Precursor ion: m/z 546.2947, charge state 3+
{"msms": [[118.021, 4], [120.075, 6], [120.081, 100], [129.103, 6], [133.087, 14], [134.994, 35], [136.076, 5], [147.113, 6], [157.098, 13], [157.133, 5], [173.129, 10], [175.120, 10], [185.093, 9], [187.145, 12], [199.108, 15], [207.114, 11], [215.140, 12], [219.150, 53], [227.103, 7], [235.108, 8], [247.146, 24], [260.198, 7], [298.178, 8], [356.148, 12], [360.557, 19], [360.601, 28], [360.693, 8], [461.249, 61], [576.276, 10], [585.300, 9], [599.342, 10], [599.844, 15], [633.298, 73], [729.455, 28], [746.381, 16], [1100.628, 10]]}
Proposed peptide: FSEIVTLTLGDGTQR - 90%
Mods: none
Theoretical neutral mass: 1635.8468 Da
Error: +9.4 ppm
Explained intensity: 46%
Protein match: V-type proton ATPase subunit B (vatB, Q76NU1)
Location: 44-58
Organism: Dictyostelium discoideum
Residues the ladder does not order: F1-S2, E3-T8, G12-Q14
What each peak is: 120.081 (F immonium) | 633.298 (y6) | 461.249 (y4) | 746.381 (y7) | 187.145 (int. TL-28) | 215.140 (int. TL) | 207.114 (a2) | 576.276 (y5) | 175.120 (y1) | 235.108 (b2)

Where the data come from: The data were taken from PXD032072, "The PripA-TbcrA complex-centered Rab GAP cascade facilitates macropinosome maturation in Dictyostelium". This one is from Dictyostelium discoideum. Cleaved with trypsin. The spectra come from Q Exactive, and fragmentation was by HCD.